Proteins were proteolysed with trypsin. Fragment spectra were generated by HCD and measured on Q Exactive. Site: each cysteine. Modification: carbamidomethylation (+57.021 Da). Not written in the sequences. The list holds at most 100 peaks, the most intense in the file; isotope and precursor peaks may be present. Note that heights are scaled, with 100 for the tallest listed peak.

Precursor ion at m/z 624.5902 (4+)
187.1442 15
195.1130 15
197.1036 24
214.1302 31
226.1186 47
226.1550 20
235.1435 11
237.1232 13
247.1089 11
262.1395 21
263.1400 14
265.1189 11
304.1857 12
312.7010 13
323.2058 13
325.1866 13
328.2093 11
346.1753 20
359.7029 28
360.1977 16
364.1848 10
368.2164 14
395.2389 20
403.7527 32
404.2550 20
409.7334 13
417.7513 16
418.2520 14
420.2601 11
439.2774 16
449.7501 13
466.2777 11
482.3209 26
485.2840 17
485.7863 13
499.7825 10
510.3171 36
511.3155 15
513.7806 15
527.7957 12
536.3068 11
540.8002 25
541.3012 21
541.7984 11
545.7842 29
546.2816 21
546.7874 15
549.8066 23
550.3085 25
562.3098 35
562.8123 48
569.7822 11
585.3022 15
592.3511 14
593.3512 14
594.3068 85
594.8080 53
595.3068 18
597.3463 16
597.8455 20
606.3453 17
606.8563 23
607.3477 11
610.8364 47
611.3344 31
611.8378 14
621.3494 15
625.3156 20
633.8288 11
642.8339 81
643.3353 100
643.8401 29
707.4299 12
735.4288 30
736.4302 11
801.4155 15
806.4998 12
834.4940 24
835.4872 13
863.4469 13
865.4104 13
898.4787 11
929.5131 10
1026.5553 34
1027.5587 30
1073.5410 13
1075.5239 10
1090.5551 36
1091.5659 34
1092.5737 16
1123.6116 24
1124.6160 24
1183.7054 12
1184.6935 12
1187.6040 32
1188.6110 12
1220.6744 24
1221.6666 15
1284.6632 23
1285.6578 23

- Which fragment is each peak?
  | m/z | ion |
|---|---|
| 262.14 | y2 |
| 865.41 | y7 |
| 1090.56 | y9 |
| 545.78 | y9(2+) |
| 364.18 | y9(3+) |
| 1187.60 | y10 |
| 594.31 | y10(2+) |
| 1284.66 | y11 |
| 642.83 | y11(2+) |
| 214.13 | b2 |
| 439.28 | b4 |
| 510.32 | b5 |
| 304.19 | b6(2+) |
| 735.43 | b7 |
| 368.22 | b7(2+) |
| 834.49 | b8 |
| 417.75 | b8(2+) |
| 549.81 | b10(2+) |
| 606.35 | b11(2+) |
| 801.42 | y7-CH4SO |
| 1026.56 | y9-CH4SO |
| 1073.54 | y9-NH3 |
| 513.78 | y9-CH4SO(2+) |
| 1123.61 | y10-CH4SO |
| 562.31 | y10-CH4SO(2+) |
| 585.30 | y10-H2O(2+) |
| 610.84 | y11-CH4SO(2+) |
| 633.83 | y11-H2O(2+) |
| 197.10 | b2-NH3 |
| 359.70 | b7-NH3(2+) |
| 540.80 | b10-H2O(2+) |
| 597.35 | b11-H2O(2+) |
| 482.32 | a5 |
| 707.43 | a7 |
| 806.50 | a8 |
| 323.21 | PPK internal |
| 325.19 | PQV internal |
| 420.26 | PPPK internal |
| 418.25 | b8(2+)+i |
| 511.32 | b5+i |
| 541.30 | b10-H2O(2+)+i |
| 541.80 | b10-H2O(2+)+2i |
| 546.28 | y9(2+)+i |
| 546.79 | y9(2+)+2i |
| 550.31 | b10(2+)+i |
| 562.81 | y10-CH4SO(2+)+i |
| 594.81 | y10(2+)+i |
| 595.31 | y10(2+)+2i |
| 597.85 | b11-H2O(2+)+i |
| 611.33 | y11-CH4SO(2+)+i |
| 611.84 | y11-CH4SO(2+)+2i |
| 643.34 | y11(2+)+i |
| 643.84 | y11(2+)+2i |
| 736.43 | b7+i |
| 1027.56 | y9-CH4SO+i |
| 1091.57 | y9+i |
| 1092.57 | y9+2i |
| 1124.62 | y10-CH4SO+i |
| 1188.61 | y10+i |
| 1285.66 | y11+i |

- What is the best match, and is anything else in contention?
  #1 GRPKAPQVYTIPPPKEQM[Oxidation]AKDK 99%

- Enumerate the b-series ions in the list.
  b2, b4, b5, b6, b7, b8, b10 and b11.

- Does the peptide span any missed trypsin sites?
  3 left uncut: after K4, K15 and K20.

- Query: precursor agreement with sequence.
  From the calculated m/z, 624.5914, an error of -2.0 ppm follows.

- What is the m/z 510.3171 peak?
  Peak m/z 510.3171 -> b5: the first 5 residues (GRPKA), charge 1+.